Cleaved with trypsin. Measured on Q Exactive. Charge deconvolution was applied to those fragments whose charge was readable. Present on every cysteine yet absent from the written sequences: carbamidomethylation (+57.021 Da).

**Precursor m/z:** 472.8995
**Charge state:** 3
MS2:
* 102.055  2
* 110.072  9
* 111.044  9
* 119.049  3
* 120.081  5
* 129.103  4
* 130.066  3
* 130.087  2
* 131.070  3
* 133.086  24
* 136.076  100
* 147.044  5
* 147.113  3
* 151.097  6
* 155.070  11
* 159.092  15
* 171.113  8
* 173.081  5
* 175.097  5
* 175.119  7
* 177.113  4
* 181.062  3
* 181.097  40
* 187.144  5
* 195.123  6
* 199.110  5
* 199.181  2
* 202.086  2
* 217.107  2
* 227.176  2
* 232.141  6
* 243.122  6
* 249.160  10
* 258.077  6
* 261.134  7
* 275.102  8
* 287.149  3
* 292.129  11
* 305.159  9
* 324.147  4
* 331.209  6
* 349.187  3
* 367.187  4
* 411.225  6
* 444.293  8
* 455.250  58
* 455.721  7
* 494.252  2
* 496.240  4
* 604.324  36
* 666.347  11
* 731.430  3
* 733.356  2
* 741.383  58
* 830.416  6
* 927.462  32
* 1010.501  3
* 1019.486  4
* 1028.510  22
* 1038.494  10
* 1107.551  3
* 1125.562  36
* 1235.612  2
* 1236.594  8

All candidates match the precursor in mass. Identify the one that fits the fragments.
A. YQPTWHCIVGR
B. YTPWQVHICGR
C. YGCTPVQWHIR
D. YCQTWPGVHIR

A, peptide YQPTWHCIVGR. Matched b and y ions stand at 10 for A, 3 for B, 1 for C and 1 for D.

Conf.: 0.99
Marked peaks: y1 = 175.119; y2 = 232.141; y3 = 331.209; y4 = 444.293; y5 = 604.324; y6 = 741.383; y7 = 927.462; y8 = 1028.510; y9 = 1125.562; b2 = 292.129; y7-NH3²⁺ = 455.721; y8-H2O = 1010.501; y9-H2O = 1107.551; y10-H2O = 1235.612; y10-NH3 = 1236.594; b2-NH3 = 275.102; int. PT-CO = 171.113; int. PT-H2O = 181.097; int. PT = 199.110; int. WH = 324.147; H immonium = 110.072; Y immonium = 136.076; W immonium = 159.092